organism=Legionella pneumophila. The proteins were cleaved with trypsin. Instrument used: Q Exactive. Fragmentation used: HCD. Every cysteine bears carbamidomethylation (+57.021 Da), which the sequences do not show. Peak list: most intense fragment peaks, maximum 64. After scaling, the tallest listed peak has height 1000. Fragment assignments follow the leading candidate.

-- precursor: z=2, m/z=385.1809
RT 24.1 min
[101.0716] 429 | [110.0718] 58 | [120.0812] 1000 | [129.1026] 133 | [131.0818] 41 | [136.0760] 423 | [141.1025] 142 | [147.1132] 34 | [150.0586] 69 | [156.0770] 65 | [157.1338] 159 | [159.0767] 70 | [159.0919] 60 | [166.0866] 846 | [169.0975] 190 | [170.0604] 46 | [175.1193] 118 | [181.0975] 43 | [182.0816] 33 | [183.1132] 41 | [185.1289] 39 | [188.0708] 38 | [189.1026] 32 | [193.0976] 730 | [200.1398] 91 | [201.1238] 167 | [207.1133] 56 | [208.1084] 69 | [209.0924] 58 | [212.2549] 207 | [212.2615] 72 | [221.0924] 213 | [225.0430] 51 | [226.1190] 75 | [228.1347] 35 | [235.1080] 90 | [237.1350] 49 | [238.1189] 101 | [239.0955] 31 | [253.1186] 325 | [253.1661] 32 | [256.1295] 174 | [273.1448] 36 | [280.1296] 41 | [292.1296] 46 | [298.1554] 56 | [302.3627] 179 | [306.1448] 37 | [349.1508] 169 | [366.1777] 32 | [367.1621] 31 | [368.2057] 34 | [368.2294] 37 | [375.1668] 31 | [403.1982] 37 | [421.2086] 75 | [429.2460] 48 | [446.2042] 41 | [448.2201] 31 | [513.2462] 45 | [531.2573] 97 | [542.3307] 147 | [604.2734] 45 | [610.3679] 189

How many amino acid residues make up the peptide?
7 residues long.

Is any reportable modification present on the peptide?
No, none.

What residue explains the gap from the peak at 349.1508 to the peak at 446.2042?
Here the gap is 97.0534, a match for proline (P) with its residue mass of 97.0528.

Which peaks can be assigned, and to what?
166.0866 [y_1 +F]; 253.1186 [y_2 +S]; 421.2086 [y_4 +PA]; 221.0924 [b_2 +GY]; 349.1508 [b_3 +Q]; 446.2042 [b_4 +P]; 604.2734 [b_6 +AS]; 235.1080 [y_2-H2O]; 306.1448 [y_3-H2O]; 403.1982 [y_4-H2O]; 531.2573 [y_5-H2O]; 193.0976 [a_2]; 131.0818 [int(AS-CO)]; 141.1025 [int(PA-CO)]; 159.0767 [int(AS)]; 169.0975 [int(PA)]; 226.1190 [int(QP)]; 238.1189 [int(PAS-H2O)]; 256.1295 [int(PAS)]; 292.1296 [int(YQ)]; 101.0716 [Imm-Q]; 120.0812 [Imm-F]; 136.0760 [Imm-Y]

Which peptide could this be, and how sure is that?
GYQPASF
Confidence: probable

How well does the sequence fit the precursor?
Calculated m/z: 385.1794; error: +3.9 ppm.